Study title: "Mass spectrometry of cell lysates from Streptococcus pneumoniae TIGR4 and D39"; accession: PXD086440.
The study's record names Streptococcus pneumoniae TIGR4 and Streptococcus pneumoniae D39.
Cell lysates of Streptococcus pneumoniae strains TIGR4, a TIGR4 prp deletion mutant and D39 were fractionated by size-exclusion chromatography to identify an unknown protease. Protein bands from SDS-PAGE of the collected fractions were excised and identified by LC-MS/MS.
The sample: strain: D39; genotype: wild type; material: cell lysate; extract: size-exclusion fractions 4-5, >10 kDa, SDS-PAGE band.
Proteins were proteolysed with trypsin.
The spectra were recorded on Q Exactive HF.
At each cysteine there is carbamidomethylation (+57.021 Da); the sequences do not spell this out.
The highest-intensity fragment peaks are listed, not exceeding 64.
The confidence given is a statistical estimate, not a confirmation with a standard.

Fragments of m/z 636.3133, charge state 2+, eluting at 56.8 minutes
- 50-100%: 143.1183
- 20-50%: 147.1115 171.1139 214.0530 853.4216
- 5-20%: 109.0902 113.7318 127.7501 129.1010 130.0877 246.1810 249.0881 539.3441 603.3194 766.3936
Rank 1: AVTM(ox)SYEDLVK
Conf.: confident
Molecular formula: C55H90N12O20S
Monoisotopic mass: 1270.6115 Da
Protein match: Ribosome-binding ATPase YchF (ychF, A0A0H2ZP25)
Taxon: Streptococcus pneumoniae
Precursor neutral mass: 1270.612 Da
Order not fixed by the main ion series: A1-V2, T3-M4, E7-L9
Matched peaks: a2 143.1183, b2 171.1139, y7 853.4216, y1 147.1115, y2 246.1810, y1-H2O 129.1010, y6 766.3936, y5 603.3194, int TM(ox) 249.0881, y1-NH3 130.0877